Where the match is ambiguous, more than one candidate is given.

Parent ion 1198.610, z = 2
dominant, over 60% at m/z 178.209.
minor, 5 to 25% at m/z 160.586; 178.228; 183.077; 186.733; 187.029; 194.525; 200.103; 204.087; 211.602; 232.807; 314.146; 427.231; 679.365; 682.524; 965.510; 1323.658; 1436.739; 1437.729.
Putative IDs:
1. AQNLYQELLTQEGQTSFQGLK (90%)
PTMs: none
Elemental formula: C105H166N28O36
Explained intensity: 27%
Backbone bonds with an ion: 6 of 20
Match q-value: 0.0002
Observed mass: 2395.205 Da
Residues whose order the peaks leave open: A1-Q2, Y5-L8, T10-E12, G13-K21
Peak labels:
* 965.510 = y9
* 1323.658 = y12
* 1436.739 = y13
* 200.103 = b2
* 314.146 = b3
* 427.231 = b4
* 183.077 = b2-NH3

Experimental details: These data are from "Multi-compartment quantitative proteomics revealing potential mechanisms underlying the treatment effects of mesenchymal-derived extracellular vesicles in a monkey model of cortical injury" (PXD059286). Sample: Macaca mulatta. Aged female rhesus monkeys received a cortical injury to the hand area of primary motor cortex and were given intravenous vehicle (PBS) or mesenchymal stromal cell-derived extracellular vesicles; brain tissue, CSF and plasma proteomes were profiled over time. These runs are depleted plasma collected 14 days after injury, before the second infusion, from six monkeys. Conditions of this sample: material: depleted plasma; health: cortical injury of primary motor cortex; time: 14 days after injury (before second infusion). The sample was digested using trypsin. The mass spectrometer used was Orbitrap Fusion Lumos, with HCD as the fragmentation method.